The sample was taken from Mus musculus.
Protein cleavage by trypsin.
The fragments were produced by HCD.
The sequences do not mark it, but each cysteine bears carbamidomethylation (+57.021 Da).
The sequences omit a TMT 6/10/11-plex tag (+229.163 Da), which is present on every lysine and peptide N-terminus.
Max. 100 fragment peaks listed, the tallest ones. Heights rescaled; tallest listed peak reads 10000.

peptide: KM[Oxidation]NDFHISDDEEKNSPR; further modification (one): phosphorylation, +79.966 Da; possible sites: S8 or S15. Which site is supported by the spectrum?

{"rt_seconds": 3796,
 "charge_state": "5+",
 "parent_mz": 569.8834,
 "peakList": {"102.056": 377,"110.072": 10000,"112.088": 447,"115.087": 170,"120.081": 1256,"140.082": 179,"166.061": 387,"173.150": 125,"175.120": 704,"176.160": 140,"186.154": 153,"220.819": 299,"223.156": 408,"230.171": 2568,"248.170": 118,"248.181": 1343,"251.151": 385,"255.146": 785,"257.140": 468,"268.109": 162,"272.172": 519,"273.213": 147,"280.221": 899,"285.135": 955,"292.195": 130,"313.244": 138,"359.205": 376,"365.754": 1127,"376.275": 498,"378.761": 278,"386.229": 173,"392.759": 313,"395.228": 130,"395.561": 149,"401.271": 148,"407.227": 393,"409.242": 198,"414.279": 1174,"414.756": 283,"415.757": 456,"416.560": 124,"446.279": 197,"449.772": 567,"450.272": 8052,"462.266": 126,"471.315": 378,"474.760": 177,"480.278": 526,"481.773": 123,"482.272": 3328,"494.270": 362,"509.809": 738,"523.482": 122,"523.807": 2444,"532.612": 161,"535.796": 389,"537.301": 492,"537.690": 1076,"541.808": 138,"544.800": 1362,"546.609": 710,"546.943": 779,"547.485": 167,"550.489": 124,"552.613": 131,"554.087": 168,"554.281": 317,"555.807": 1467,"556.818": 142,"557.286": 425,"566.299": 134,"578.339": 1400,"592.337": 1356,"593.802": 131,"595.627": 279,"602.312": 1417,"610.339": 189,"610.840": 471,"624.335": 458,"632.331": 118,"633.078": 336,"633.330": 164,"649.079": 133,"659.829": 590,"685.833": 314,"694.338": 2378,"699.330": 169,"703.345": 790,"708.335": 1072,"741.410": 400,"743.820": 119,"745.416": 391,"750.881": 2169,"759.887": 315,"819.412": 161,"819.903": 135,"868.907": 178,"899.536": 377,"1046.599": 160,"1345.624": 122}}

The modification lies on S8, hence KM[Oxidation]NDFHIS[Phospho]DDEEKNSPR. Agreement with y7²⁺ at 544.800, y8²⁺ at 602.312 and y9²⁺ at 659.829 is found for S8 but not for S15.

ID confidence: 99%
Peak annotations: E immonium = 102.06, H immonium = 110.07, R-NH3 immonium = 112.09, F immonium = 120.08, y1 = 175.12, internal HI-CO = 223.16, whole tag = 230.17, internal HI = 251.15, y2-NH3 = 255.15, internal FH-CO = 257.14, y2 = 272.17, internal FH = 285.14, y3 = 359.21, y5²⁺ = 415.76, b6³⁺ = 416.56, y6²⁺ = 480.28, b4²⁺ = 482.27, y7-H2O²⁺ = 535.80, y7²⁺ = 544.80, b5²⁺ = 555.81, y8-NH3²⁺ = 593.80, y8²⁺ = 602.31, b6²⁺ = 624.34, y9²⁺ = 659.83, y10-H3PO4²⁺ = 694.34, y11-H3PO4²⁺ = 750.88, y12-H3PO4²⁺ = 819.41, b4-CH4SO = 899.54